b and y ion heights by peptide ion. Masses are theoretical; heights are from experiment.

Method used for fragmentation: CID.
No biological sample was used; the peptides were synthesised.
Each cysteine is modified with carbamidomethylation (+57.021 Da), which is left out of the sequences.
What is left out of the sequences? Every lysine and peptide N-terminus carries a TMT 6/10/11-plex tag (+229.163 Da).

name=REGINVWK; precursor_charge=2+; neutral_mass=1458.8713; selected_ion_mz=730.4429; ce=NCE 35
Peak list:
m/z 343.213; height 2; annotation b4++
m/z 376.276; height 88; annotation y1
m/z 386.271; height 48; annotation b1
m/z 400.235; height 10; annotation b5++
m/z 444.779; height 2; annotation y5++
m/z 449.769; height 5; annotation b6++
m/z 473.290; height 5; annotation y6++
m/z 515.314; height 24; annotation b2
m/z 542.809; height 10; annotation b7++
m/z 562.355; height 100; annotation y2
m/z 572.335; height 21; annotation b3
m/z 661.423; height 36; annotation y3
m/z 685.419; height 19; annotation b4
m/z 775.466; height 36; annotation y4
m/z 799.462; height 38; annotation b5
m/z 888.550; height 12; annotation y5
m/z 898.531; height 40; annotation b6
m/z 945.572; height 79; annotation y6
m/z 1074.615; height 71; annotation y7
m/z 1084.610; height 60; annotation b7
END

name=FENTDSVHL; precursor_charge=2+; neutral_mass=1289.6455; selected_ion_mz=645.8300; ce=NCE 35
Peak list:
m/z 269.161; height 17; annotation y2
m/z 368.229; height 1; annotation y3
m/z 377.239; height 2; annotation b1
m/z 455.261; height 6; annotation y4
m/z 506.281; height 3; annotation b2
m/z 570.288; height 2; annotation y5
m/z 580.283; height 100; annotation b8++
m/z 620.324; height 2; annotation b3
m/z 721.372; height 1; annotation b4
m/z 785.379; height 1; annotation y7
m/z 836.399; height 18; annotation b5
m/z 923.431; height 11; annotation b6
m/z 1022.499; height 56; annotation b7
END

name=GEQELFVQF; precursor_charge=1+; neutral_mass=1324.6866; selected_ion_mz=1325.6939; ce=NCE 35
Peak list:
m/z 416.234; height 3; annotation b2
m/z 544.293; height 7; annotation b3
m/z 673.335; height 30; annotation b4
m/z 786.419; height 43; annotation b5
m/z 933.488; height 92; annotation b6
m/z 1032.556; height 100; annotation b7
m/z 1160.615; height 77; annotation b8
END

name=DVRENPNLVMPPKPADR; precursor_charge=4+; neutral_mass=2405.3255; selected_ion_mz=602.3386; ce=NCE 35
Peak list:
m/z 175.119; height 4; annotation y1
m/z 300.687; height 3; annotation b3++
m/z 345.197; height 21; annotation b1
m/z 365.208; height 1; annotation b4++
m/z 408.250; height 2; annotation y5++
m/z 413.908; height 2; annotation y9+++
m/z 422.230; height 5; annotation b5++
m/z 456.777; height 3; annotation y6++
m/z 458.236; height 6; annotation y4
m/z 470.756; height 2; annotation b6++
m/z 505.303; height 25; annotation y7++
m/z 527.778; height 6; annotation b7++
m/z 570.823; height 21; annotation y8++
m/z 584.320; height 20; annotation b8++
m/z 620.358; height 9; annotation y9++
m/z 633.854; height 32; annotation b9++
m/z 650.373; height 23; annotation b13+++
m/z 676.900; height 10; annotation y10++
m/z 682.724; height 4; annotation b14+++
m/z 688.052; height 100; annotation y16+++
m/z 699.374; height 29; annotation b10++
m/z 706.403; height 5; annotation b15+++
m/z 729.409; height 7; annotation b4
m/z 733.921; height 3; annotation y11++
m/z 744.745; height 34; annotation b16+++
m/z 747.900; height 1; annotation b11++
m/z 782.448; height 7; annotation y12++
m/z 815.494; height 2; annotation y5
m/z 839.469; height 1; annotation y13++
m/z 912.546; height 2; annotation y6
m/z 1009.599; height 6; annotation y7
m/z 1054.548; height 2; annotation b7
m/z 1140.640; height 2; annotation y8
m/z 1397.741; height 2; annotation b10
END

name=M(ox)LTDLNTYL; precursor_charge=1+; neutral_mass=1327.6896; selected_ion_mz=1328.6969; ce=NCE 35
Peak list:
m/z 377.206; height 1; annotation b1
m/z 490.290; height 5; annotation b2
m/z 591.337; height 9; annotation b3
m/z 706.364; height 63; annotation b4
m/z 819.448; height 41; annotation b5
m/z 839.415; height 2; annotation y7
m/z 933.491; height 52; annotation b6
m/z 952.499; height 20; annotation y8
m/z 1034.539; height 58; annotation b7
m/z 1197.602; height 100; annotation b8
END

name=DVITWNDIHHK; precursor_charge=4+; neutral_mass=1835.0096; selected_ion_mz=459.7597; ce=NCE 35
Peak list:
m/z 257.171; height 4; annotation y2++
m/z 325.700; height 2; annotation y3++
m/z 331.521; height 2; annotation y6+++
m/z 345.197; height 3; annotation b1
m/z 376.276; height 5; annotation y1
m/z 382.242; height 15; annotation y4++
m/z 393.547; height 25; annotation y7+++
m/z 427.230; height 67; annotation y8+++
m/z 439.756; height 17; annotation y5++
m/z 444.266; height 44; annotation b2
m/z 487.588; height 2; annotation b10+++
m/z 496.777; height 78; annotation y6++
m/z 513.335; height 3; annotation y2
m/z 557.350; height 44; annotation b3
m/z 589.817; height 89; annotation y7++
m/z 640.341; height 100; annotation y8++
m/z 658.397; height 19; annotation b4
END

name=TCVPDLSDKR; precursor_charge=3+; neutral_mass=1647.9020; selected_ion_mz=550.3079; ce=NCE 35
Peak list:
m/z 175.119; height 2; annotation y1
m/z 266.692; height 58; annotation y2++
m/z 324.206; height 1; annotation y3++
m/z 331.218; height 1; annotation b1
m/z 424.264; height 100; annotation y5++
m/z 491.249; height 3; annotation b2
m/z 530.303; height 4; annotation y7++
m/z 532.377; height 3; annotation y2
m/z 590.317; height 8; annotation b3
m/z 659.853; height 3; annotation y9++
m/z 737.902; height 4; annotation b9++
m/z 802.397; height 42; annotation b5
m/z 1117.540; height 10; annotation b8
END